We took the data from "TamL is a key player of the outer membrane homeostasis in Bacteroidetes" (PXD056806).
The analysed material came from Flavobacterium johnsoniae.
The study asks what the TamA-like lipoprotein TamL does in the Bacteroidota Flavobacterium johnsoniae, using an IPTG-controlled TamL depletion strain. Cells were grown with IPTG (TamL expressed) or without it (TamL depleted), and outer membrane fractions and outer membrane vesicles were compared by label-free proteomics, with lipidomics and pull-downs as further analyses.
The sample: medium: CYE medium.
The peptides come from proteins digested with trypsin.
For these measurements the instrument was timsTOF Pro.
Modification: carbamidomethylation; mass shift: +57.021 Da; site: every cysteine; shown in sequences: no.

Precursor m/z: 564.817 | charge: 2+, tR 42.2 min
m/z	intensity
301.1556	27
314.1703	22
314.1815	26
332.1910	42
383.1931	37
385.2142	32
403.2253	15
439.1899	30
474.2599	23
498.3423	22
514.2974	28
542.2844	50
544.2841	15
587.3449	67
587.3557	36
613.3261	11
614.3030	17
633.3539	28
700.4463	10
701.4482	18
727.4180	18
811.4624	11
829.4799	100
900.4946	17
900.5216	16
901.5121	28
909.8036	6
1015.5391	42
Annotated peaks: [(314.17, "int(AEL)"), (314.18, "y3-H2O"), (332.19, "y3"), (403.23, "y4"), (474.26, "y5"), (542.28, "b5"), (587.36, "y6"), (700.45, "y7"), (811.46, "y8-H2O"), (829.48, "y8"), (900.52, "y9"), (1015.54, "y10")]
Hits:
  IDAELIAAQGK	firm, 99%
Modified residues: none
Calculated monoisotopic mass: 1127.6186 Da
Source protein: Isocitrate dehydrogenase [NADP] (SAMN05444388_10679, A0A1M5PWD0)
Protein positions: 697-707
Species: Flavobacterium johnsoniae
Precursor neutral mass: 1127.619 Da
Stretches of unproven order: Q9-K11